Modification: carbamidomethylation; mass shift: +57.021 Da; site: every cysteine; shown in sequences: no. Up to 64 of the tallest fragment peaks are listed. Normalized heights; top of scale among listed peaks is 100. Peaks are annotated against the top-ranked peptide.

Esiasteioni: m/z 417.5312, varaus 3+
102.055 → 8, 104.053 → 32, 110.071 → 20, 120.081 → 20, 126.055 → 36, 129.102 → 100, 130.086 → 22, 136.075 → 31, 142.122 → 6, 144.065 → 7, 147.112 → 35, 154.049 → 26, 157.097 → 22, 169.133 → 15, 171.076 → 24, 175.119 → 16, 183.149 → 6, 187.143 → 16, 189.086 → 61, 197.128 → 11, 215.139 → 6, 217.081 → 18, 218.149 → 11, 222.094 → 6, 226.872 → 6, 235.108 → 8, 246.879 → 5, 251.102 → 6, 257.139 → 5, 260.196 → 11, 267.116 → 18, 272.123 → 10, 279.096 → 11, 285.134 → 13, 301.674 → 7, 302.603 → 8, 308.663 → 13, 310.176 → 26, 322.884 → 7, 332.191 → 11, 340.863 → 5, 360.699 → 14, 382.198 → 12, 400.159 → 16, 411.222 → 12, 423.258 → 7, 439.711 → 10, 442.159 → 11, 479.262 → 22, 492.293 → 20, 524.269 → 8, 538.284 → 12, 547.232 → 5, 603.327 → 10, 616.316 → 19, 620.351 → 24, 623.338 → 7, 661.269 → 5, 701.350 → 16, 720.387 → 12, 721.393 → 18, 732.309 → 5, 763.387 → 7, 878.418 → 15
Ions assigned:
m/z 147.11: y1
m/z 218.15: y2
m/z 332.19: y3
m/z 479.26: y4
m/z 616.32: y5
m/z 308.66: y5 2+
m/z 763.39: y6
m/z 382.20: y6 2+
m/z 878.42: y7
m/z 439.71: y7 2+
m/z 217.08: b2
m/z 129.10: y1-H2O
m/z 130.09: y1-NH3
m/z 189.09: a2
m/z 272.12: internal GVD
m/z 400.16: internal DFH
m/z 547.23: internal DFHF
m/z 102.06: imm E
m/z 110.07: imm H
m/z 120.08: imm F
Rank 1: SEGVDFHFNAK [99%]
Explained intensity: 43%
Cleavages seen: 8 of 10
From protein: Oleate hydratase (ASPBRDRAFT_133809, A0A1L9U9A2)
Protein's organism: Aspergillus brasiliensis
Precursor neutral mass: 1249.572 Da

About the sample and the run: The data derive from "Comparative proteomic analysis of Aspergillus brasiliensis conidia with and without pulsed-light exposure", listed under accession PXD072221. Species sampled: Aspergillus brasiliensis CBS 101740. Sample details: strain: CBS 101740; material: conidia; treatment: untreated control; dose: 0 J/cm2. The proteins had been digested by trypsin. The experiment used Q Exactive HF as its mass spectrometer.